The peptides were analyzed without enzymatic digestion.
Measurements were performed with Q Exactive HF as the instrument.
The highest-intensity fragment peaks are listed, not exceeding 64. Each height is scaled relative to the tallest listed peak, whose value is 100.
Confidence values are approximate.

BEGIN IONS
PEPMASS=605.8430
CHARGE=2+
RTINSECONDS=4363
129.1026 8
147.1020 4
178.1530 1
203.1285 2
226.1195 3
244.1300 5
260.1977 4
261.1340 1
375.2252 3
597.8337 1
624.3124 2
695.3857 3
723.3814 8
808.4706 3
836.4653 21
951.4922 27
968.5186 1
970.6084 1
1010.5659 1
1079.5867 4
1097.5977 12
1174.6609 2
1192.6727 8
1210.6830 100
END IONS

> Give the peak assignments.
260.1977 y2 +KL, 375.2252 y3 +D, 970.6084 y8, 624.3124 b5, 723.3814 b6 +V, 836.4653 b7 +I, 951.4922 b8 +D, 1079.5867 b9 +K, 695.3857 a6, 808.4706 a7, 1210.6830 p

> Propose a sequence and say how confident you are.
1. [-17.0265]-QELRNVIDKL: 99%